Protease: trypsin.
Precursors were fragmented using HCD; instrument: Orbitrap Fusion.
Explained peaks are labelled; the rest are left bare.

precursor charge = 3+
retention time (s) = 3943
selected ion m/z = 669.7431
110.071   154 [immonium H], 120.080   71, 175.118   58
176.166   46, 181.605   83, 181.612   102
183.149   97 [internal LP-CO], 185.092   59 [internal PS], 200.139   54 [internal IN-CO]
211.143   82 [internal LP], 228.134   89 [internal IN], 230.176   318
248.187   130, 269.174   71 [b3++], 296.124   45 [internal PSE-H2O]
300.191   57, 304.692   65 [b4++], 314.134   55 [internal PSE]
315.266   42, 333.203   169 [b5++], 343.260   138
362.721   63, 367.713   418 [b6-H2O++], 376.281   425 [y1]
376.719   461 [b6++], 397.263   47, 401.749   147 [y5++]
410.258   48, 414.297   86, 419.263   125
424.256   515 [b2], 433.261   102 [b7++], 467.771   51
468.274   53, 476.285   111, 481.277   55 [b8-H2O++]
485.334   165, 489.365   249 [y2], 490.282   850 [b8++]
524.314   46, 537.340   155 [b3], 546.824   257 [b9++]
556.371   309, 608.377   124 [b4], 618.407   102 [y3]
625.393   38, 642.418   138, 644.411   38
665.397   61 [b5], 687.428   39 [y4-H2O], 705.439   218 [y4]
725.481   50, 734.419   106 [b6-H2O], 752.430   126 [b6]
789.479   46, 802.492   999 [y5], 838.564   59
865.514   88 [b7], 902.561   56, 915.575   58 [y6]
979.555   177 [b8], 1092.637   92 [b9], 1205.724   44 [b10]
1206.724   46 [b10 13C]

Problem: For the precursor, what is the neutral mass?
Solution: Result 2006.207 Da; calc: (m/z − 1.00728) × 3.

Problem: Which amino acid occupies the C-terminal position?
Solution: K, lysine.

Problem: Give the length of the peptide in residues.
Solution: 15 residues in total.

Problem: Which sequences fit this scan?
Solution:
#1 [TMT6plex]-GHIAGSINLLPSEIK[TMT6plex] (99%)

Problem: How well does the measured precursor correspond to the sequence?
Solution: The mass error is +7.2 ppm, as the calculated m/z is 669.7383.

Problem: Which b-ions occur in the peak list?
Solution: b2, b3, b4, b5, b6, b7, b8, b9 and b10.

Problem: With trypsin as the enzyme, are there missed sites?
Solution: There are none.